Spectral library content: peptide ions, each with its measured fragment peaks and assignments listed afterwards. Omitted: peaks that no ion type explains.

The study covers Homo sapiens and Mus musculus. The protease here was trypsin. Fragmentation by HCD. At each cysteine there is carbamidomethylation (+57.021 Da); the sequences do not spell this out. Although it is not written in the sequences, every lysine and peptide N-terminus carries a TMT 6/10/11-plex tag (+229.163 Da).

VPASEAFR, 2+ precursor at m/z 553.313
120.081 | 12 Imm-F / 158.092 | 10 y1-NH3 / 175.119 | 45 y1 / 230.170 | 100 tag ion / 301.244 | 57 a1 / 305.161 | 15 y2-NH3 / 329.238 | 57 b1 / 376.197 | 5 y3-NH3 / 385.171 | 5 int PASE / 393.225 | 18 y3
456.209 | 6 int PASEA / 497.328 | 5 b3 / 544.310 | 5 prec-H2O 2+ / 584.361 | 6 b4 / 680.338 | 4 y6 / 685.404 | 4 a5 / 713.402 | 19 b5 / 760.362 | 7 y7-NH3 / 777.387 | 95 y7 / 784.439 | 16 b6
Assignment confidence: very strong, 99%